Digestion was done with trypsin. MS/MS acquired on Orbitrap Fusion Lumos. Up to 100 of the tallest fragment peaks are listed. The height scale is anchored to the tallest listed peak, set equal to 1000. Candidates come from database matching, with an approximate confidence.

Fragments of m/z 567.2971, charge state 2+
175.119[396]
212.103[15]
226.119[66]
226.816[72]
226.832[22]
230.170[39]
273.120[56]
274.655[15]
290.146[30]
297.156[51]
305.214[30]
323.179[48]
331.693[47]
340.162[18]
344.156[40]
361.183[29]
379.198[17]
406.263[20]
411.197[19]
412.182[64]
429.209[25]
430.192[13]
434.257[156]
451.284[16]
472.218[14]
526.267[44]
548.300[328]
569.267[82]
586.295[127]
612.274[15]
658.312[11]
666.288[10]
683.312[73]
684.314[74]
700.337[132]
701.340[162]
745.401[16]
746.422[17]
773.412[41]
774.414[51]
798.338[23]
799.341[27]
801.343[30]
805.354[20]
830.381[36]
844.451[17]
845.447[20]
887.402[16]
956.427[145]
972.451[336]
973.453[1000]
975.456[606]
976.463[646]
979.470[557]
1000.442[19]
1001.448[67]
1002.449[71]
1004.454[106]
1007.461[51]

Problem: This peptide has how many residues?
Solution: 7 residues in total.

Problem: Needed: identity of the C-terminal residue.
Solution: Arginine, written R.

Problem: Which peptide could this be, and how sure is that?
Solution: (tmtpro)-ENPQADR
How sure: very strong
Competing matches: none close

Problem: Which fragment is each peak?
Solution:
y1	175.12
b2	548.30
b1	434.26
y6	700.34
y5	586.30
y5-NH3	569.27
y6-NH3	683.31
internal-PQAD	412.18
y2-NH3	273.12
internal-PQA	297.16
b4	773.41
y3-NH3	344.16
y2	290.15
intact tag	305.21
y3	361.18
a1	406.26
internal-NPQA	411.20
internal-NPQ	340.16
b5	844.45
y4-NH3	472.22

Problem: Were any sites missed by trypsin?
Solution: No missed cleavages.